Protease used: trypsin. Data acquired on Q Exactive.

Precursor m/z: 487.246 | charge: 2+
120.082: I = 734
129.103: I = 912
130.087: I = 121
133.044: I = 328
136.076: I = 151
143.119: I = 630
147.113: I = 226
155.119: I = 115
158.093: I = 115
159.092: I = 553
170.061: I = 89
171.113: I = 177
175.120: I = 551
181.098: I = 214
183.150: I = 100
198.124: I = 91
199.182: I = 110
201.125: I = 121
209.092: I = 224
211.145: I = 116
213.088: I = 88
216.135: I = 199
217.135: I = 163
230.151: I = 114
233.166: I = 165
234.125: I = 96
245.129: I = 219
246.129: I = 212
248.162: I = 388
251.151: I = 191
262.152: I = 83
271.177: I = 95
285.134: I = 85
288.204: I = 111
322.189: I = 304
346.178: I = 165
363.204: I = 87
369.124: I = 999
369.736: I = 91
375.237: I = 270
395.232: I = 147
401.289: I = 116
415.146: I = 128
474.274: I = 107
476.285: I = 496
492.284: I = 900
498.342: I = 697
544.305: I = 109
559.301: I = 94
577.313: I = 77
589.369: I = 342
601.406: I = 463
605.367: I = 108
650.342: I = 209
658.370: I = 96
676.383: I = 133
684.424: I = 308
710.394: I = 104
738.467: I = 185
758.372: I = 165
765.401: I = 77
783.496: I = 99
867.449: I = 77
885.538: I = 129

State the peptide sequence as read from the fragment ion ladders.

The precursor at m/z 487.246, charge 2+, has a neutral mass of 972.477 Da.

y series, read from the C-terminus, beginning at water plus a proton (19.018):
y1 147.113: +128.095 = K
y2 248.162: +101.049 = T
y3 395.232: +147.070 = F
y4 492.284: +97.052 = P
y5 605.367: +113.083 = L/I
y6 765.401: +160.034 = C(+57.02)
The last y ion falls 208.08 short of MH+, which corresponds to possibly A + H (order not shown)

b-ion series, N-terminus onward, starting at 1.007 (a proton):
b2 209.092: +208.085 = possibly A + H (order not shown)
b3 369.124: +160.032 = C(+57.02)

From these steps alone: {208.085}C[Carbamidomethyl]LPFTK. Any L could be I.

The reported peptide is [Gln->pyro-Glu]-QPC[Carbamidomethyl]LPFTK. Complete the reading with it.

- [Gln->pyro-Glu]-QP: calculated 208.085, observed 208.085
Total: 972.474 Da calculated, 972.477 Da from the precursor.

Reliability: confident
Labelled peaks: 120.082 [Imm-F] | 129.103 [y1-H2O+] | 130.087 [y1-NH3+] | 133.044 [Imm-C(cam)] | 147.113 [y1+] | 181.098 [a2+] | 209.092 [b2+] | 230.151 [y2-H2O+] | 248.162 [y2+] | 346.178 [int. PFT] | 369.124 [b3+] | 395.232 [y3+] | 474.274 [y4-H2O+] | 492.284 [y4+] | 605.367 [y5+] | 765.401 [y6+]